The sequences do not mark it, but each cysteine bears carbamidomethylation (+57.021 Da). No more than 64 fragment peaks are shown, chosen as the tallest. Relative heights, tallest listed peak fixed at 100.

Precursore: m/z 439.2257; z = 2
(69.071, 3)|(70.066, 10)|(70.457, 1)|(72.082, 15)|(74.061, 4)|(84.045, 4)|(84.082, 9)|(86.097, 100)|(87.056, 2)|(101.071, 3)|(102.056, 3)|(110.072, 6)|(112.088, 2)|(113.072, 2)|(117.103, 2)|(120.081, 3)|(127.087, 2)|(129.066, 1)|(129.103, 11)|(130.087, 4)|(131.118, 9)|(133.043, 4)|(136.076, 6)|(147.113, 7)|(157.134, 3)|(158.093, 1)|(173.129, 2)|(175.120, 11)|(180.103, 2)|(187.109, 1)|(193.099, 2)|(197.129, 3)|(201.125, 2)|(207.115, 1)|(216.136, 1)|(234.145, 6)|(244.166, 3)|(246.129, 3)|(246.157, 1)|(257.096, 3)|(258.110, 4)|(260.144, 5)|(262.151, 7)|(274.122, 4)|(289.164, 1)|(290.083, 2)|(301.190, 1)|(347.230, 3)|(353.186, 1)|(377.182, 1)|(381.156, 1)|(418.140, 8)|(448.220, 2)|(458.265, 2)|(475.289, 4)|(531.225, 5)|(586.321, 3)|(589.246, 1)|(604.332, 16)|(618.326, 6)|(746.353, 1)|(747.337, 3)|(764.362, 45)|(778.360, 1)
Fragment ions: 147.113 is y1 +K, 234.145 is y2 +S, 347.230 is y3 +L, 475.289 is y4 +Q, 604.332 is y5 +E, 764.362 is y6 +C, 274.122 is b2 +IC, 531.225 is b4 +EQ, 129.103 is y1-H2O, 130.087 is y1-NH3, 216.136 is y2-H2O, 458.265 is y4-NH3, 586.321 is y5-H2O, 746.353 is y6-H2O, 747.337 is y6-NH3, 246.129 is a2, 173.129 is internal LS-CO, 201.125 is internal LS, 258.110 is internal EQ, 290.083 is internal CE, 418.140 is internal CEQ, 84.045 is Imm-E-H2O, 84.082 is Imm-K-NH3, 86.097 is Imm-L/I, 101.071 is Imm-Q, 102.056 is Imm-E, 133.043 is Imm-C(cam)
Sequence: ICEQLSK
Estimated confidence: fair, 65%
Other candidates: LCEQLSK - speculative, 35%
Observed mass: 876.437 Da

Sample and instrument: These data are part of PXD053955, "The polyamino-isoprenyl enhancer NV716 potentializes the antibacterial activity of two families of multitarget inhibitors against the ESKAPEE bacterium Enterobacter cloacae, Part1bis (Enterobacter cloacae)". The sample was prepared from Enterobacter cloacae. Sample details: strain: ATCC 23355; material: cell lysate; extract: streptavidin enrichment of click-labelled proteins. Digestion was done with trypsin. For these measurements the instrument was Q Exactive Plus. Fragments with a clear isotope pattern were recalculated as singly charged ions.